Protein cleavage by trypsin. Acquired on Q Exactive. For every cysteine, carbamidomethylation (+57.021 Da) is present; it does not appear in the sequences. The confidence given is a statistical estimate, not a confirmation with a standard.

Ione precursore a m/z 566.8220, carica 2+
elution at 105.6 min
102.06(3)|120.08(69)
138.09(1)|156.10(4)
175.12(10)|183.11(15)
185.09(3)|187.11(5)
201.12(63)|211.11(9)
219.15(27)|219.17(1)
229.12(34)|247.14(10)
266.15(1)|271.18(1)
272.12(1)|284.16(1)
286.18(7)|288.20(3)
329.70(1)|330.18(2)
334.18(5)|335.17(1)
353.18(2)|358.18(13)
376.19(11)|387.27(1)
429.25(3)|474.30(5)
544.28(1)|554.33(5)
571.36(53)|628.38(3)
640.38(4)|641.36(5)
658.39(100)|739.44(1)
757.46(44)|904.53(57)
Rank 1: EVFVSPSVLR, probability 0.99
Modified residues: none
Calculated mass: 1131.6288 Da
Precursor mass error: +0.6 ppm
Matched intensity: 94%
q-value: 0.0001
Order not shown by the fragments: E1-V2
Peak identities: {"a1": 102.06, "immonium F": 120.08, "y1": 175.12, "int(SP)": 185.09, "int(VS)": 187.11, "a2": 201.12, "b2-H2O": 211.11, "int(VF-CO)": 219.15, "b2": 229.12, "int(VF)": 247.14, "int(VSP-H2O)": 266.15, "y2-NH3": 271.18, "int(SPS)": 272.12, "int(VSP)": 284.16, "y5++": 286.18, "y2": 288.20, "y6++": 329.70, "int(FVS)": 334.18, "b3-H2O": 358.18, "b3": 376.19, "y3": 387.27, "y4": 474.30, "b5-H2O": 544.28, "y5-NH3": 554.33, "y5": 571.36, "y6-H2O": 640.38, "y6-NH3": 641.36, "y6": 658.39, "y7-H2O": 739.44, "y7": 757.46, "y8": 904.53}